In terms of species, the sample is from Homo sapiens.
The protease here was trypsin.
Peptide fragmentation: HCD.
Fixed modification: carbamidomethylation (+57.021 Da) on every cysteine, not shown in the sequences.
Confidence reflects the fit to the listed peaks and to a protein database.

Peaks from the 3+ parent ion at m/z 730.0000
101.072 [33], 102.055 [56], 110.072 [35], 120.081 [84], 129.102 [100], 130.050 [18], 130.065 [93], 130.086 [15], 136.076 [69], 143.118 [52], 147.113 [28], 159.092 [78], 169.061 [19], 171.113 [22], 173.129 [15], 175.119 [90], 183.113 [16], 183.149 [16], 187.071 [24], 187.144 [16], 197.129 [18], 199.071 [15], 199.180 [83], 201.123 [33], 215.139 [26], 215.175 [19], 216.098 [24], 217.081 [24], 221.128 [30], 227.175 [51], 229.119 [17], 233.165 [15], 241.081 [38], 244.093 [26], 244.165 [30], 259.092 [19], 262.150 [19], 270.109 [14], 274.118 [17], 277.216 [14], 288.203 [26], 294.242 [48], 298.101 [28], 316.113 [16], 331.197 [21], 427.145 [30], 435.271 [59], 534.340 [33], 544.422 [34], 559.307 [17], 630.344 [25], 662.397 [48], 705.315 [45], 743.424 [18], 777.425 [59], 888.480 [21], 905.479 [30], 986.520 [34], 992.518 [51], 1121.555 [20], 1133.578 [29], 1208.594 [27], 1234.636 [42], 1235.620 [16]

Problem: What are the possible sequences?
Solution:
1. EGEEVYSWSESQDQVFLR (confidence 99%)

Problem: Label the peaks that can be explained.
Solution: 175.119 (y1) | 288.203 (y2) | 435.271 (y3) | 534.340 (y4) | 662.397 (y5) | 777.425 (y6) | 905.479 (y7) | 992.518 (y8) | 1121.555 (y9) | 1208.594 (y10) | 187.071 (b2) | 316.113 (b3) | 169.061 (b2-H2O) | 298.101 (b3-H2O) | 427.145 (b4-H2O) | 102.055 (a1) | 101.072 (imm(Q)) | 120.081 (imm(F)) | 136.076 (imm(Y)) | 159.092 (imm(W))

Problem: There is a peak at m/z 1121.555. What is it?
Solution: m/z 1121.555, ion y9, the last 9 residues (ESQDQVFLR), charge 1+.

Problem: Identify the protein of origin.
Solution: Integrator complex subunit 1 (INTS1, Q8N201), residues 1136 to 1153.

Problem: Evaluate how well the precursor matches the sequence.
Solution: The calculated m/z is 729.9992, so the error is +1.2 ppm.

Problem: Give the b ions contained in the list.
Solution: b2 and b3.